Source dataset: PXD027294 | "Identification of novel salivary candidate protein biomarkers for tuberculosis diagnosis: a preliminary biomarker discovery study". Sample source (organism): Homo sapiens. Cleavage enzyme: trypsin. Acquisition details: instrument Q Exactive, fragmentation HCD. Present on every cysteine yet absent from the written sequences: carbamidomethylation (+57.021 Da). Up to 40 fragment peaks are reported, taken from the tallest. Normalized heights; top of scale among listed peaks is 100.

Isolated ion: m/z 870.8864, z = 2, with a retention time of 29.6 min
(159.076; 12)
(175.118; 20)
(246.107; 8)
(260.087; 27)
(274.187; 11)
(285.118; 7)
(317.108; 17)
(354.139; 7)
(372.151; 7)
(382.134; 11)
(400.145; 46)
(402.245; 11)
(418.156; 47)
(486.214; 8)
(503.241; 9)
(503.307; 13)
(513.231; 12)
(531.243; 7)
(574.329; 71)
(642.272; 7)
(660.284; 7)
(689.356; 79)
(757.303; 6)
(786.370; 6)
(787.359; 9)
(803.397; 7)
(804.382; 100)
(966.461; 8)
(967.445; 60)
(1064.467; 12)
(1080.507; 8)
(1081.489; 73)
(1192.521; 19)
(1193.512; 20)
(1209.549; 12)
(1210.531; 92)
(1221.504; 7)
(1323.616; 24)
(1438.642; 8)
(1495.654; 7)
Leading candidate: TGSGDIENYN[+0.9840]DATQVR, 98%
Elemental formula: C70H109N21O31
Observed mass: 1739.758 Da
Fragment matches: 804.382 [y7], 1210.531 [y10], 689.356 [y6], 1081.489 [y9], 574.329 [y5], 967.445 [y8], 418.156 [b5], 400.145 [b5-H2O], 260.087 [int(SGD)], 1323.616 [y11], 175.118 [y1], 1193.512 [y10-NH3], 1192.521 [y10-H2O], 317.108 [int(GSGD)], 159.076 [b2], 513.231 [b6-H2O], 1064.467 [y9-NH3], 402.245 [y3], 274.187 [y2], 787.359 [y7-NH3], 503.241 [a6], 1438.642 [y12], 246.107 [b3], 285.118 [b4-H2O], 660.284 [b7], 1495.654 [y13], 531.243 [b6], 642.272 [b7-H2O], 757.303 [b8-NH3], 786.370 [y7-H2O]